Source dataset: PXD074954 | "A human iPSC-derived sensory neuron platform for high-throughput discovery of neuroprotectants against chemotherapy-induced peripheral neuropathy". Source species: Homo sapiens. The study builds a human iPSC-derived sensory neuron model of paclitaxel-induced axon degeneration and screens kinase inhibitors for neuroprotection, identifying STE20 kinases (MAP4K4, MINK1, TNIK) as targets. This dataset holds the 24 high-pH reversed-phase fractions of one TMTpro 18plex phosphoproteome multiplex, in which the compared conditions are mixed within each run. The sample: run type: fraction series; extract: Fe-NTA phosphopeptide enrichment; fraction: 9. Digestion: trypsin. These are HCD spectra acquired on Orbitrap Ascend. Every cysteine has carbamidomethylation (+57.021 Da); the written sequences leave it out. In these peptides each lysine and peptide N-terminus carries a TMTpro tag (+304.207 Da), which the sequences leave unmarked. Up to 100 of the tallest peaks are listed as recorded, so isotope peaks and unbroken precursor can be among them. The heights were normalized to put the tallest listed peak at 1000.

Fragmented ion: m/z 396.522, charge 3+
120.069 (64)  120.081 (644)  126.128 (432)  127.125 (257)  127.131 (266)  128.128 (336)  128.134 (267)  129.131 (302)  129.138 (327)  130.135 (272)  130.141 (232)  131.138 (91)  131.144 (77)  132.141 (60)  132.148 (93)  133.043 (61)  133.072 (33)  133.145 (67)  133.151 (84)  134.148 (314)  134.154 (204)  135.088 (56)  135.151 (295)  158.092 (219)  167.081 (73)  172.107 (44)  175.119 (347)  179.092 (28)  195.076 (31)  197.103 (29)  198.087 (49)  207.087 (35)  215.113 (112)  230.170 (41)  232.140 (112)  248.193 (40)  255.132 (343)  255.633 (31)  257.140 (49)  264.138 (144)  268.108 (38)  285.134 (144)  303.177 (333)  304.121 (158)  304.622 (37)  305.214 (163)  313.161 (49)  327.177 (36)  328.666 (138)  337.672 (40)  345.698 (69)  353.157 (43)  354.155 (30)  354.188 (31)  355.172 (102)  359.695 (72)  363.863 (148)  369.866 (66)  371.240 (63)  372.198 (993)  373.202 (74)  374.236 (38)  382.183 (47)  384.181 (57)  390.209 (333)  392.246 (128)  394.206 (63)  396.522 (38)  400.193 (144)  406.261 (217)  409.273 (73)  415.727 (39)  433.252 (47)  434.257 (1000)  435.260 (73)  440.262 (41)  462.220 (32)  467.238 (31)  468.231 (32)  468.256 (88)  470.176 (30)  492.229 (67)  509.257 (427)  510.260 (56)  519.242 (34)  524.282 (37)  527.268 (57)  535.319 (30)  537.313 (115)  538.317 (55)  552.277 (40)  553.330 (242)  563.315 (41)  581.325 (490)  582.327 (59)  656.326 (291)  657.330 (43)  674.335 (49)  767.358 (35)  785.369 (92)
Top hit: EFHS[+79.9663]AGR, probability 99%
PTMs: phosphorylation on S4
Calculated monoisotopic mass: 1186.5457 Da
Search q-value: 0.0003
From protein: Erbin (ERBIN, Q96RT1)
Location: 1109-1115
Species: Homo sapiens
Annotation:
mz,ion
175.119,y1
232.140,y2
303.177,y3
470.176,y4
304.121,y5^2
434.257,b1
581.325,b2
359.695,b3^2
158.092,y1-NH3
215.113,y2-NH3
372.198,y4-H3PO4
509.257,y5-H3PO4
255.132,y5-H3PO4^2
656.326,y6-H3PO4
328.666,y6-H3PO4^2
563.315,b2-H2O
394.206,b4-H3PO4^2
406.261,a1
553.330,a2
363.863,p-H3PO4^3
396.522,p^3
257.140,internal FH-CO
285.134,internal FH
120.081,immonium F
305.214,intact tag
126.128,reporter ion
127.125,reporter ion
127.131,reporter ion
128.128,reporter ion
128.134,reporter ion
129.131,reporter ion
129.138,reporter ion
130.135,reporter ion
130.141,reporter ion
131.138,reporter ion
131.144,reporter ion
132.141,reporter ion
132.148,reporter ion
133.145,reporter ion
133.151,reporter ion
134.148,reporter ion
134.154,reporter ion
135.151,reporter ion
255.633,y5-H3PO4^2 iso1
304.622,y5^2 iso1
373.202,y4-H3PO4 iso1
435.260,b1 iso1
510.260,y5-H3PO4 iso1
582.327,b2 iso1
657.330,y6-H3PO4 iso1